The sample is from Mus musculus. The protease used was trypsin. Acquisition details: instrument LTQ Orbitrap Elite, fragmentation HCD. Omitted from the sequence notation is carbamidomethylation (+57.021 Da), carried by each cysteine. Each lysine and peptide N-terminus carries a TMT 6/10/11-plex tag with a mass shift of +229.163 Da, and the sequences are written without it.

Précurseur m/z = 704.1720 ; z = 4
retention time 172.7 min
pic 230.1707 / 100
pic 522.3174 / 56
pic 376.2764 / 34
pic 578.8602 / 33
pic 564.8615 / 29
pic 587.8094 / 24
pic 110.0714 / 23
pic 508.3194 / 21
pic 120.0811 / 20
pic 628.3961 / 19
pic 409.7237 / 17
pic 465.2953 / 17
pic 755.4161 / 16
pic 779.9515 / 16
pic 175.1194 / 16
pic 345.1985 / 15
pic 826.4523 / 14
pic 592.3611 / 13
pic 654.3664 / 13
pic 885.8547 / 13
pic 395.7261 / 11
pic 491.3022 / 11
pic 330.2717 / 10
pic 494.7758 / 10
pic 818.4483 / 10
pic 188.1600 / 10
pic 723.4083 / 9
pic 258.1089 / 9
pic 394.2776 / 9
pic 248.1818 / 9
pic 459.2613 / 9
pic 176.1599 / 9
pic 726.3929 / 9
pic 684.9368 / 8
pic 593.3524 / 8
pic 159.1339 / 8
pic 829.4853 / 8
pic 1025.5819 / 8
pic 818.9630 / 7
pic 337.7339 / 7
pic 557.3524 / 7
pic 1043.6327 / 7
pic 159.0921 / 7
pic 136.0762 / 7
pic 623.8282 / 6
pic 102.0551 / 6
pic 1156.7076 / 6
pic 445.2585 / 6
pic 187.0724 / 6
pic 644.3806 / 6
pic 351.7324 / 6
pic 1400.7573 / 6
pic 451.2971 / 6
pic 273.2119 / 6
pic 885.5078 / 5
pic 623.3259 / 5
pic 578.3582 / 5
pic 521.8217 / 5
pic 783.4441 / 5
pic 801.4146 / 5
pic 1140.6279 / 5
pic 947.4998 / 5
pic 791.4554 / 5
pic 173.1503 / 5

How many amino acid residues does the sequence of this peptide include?
16 residues.

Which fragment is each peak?
y1 +K	376.2764
y2 +D	491.3022
y3 +Y	654.3664
y4 +T	755.4161
y5 +A	826.4523
y6^2 +K	592.3611
y8^2 +FD	723.4083
y9^2 +L	779.9515
y10^2 +V	829.4853
b1 +D	345.1985
b2^2 +K	351.7324
b4^2 +LN	465.2953
b5 +N	1043.6327
b5^2	522.3174
b6 +L	1156.7076
b6^2	578.8602
b7^2 +V	628.3961
b8^2 +L	684.9368
imm(F)	120.0811
imm(Y)	136.0762
whole tag	230.1707

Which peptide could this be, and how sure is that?
* DKLNNLVLFDKATYDK (0.99)

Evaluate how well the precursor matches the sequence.
Calculated m/z 704.1700 implies an error of +2.8 ppm.